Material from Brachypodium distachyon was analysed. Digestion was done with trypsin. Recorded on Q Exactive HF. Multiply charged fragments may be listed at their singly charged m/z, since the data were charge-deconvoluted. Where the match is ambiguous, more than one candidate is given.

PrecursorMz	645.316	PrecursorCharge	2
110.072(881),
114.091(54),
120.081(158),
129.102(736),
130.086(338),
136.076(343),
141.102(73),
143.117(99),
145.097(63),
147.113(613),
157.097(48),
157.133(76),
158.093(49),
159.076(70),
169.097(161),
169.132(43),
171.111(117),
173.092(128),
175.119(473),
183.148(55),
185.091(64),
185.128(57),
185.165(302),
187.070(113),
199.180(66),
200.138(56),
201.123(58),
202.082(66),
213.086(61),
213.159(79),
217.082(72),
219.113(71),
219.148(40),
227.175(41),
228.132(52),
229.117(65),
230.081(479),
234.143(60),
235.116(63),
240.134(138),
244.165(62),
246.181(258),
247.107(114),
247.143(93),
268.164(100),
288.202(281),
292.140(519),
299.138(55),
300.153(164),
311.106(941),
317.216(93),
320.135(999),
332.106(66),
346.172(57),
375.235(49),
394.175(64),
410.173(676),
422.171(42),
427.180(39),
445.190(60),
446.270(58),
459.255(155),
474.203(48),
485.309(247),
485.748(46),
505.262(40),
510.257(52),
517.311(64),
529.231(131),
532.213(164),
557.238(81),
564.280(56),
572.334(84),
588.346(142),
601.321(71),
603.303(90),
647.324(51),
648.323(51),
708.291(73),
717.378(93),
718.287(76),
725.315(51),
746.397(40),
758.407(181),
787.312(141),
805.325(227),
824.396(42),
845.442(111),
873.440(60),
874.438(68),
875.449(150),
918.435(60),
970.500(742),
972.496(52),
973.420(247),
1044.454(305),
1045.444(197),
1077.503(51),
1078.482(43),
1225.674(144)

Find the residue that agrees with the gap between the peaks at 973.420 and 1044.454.
The residue mass of alanine (A) is 71.037, which matches the gap of 71.034.

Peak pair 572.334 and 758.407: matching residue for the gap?
Spacing 186.073 -> tryptophan (W), residue mass 186.079.

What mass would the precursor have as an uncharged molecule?
That works out to 1288.617 Da: (m/z − 1.00728) × 2.

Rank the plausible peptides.
1. [Gln->pyro-Glu]-QAHPDWSPAAVK | 99%

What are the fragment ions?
{"b3": 320.135, "immonium H": 110.072, "y9": 970.500, "y1-H2O": 129.102, "y1": 147.113, "a3": 292.140, "y1-NH3": 130.086, "b10": 1044.454, "y2": 246.181, "y5": 485.309, "b9": 973.420, "b7": 805.325, "y7": 758.407, "b5": 532.213, "b7-H2O": 787.312, "int(PAA)": 240.134, "y3": 317.216, "y6": 572.334, "b6": 718.287, "y8": 873.440, "y9++": 485.748}

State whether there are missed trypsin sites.
No, none.